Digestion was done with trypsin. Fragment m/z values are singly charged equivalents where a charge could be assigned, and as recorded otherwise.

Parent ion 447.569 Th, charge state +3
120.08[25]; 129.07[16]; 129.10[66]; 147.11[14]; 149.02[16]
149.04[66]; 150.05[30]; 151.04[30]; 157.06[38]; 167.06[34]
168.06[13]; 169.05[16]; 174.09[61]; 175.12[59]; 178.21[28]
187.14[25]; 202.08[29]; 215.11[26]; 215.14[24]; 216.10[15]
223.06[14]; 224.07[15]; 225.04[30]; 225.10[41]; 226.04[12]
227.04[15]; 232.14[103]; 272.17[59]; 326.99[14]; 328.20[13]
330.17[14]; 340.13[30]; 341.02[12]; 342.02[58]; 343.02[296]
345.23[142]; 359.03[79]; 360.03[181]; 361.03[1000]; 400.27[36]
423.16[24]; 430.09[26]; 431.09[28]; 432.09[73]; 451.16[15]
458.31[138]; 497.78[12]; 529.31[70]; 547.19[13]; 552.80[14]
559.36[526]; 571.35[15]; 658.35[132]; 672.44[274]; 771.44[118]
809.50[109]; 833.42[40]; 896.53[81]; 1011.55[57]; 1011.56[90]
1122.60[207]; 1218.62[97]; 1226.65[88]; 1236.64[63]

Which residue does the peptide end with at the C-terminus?
Arginine, symbol R.

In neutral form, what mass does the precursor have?
1339.685 Da, the result of (m/z minus 1.00728) times 3.

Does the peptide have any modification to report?
No modifications to list.

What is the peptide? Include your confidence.
1. NSQDSHITLIGR (almost certain, 99%)

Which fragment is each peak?
174.09 -> a(2), 175.12 -> y(1), 202.08 -> b(2), 215.11 -> y(2)-17, 232.14 -> y(2), 328.20 -> y(3)-17, 340.13 -> internal DSH, 345.23 -> y(3), 458.31 -> y(4), 559.36 -> y(5), 672.44 -> y(6), 809.50 -> y(7), 896.53 -> y(8), 1011.56 -> y(9), 1122.60 -> y(10)-17, 1226.65 -> y(11)

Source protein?
Uncharacterized protein LOC113499402 (LOC113499402, A0A7E5W4Y8, Trichoplusia ni), residues 352 to 363.

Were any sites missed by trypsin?
Count: 0.

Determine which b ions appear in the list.
b2.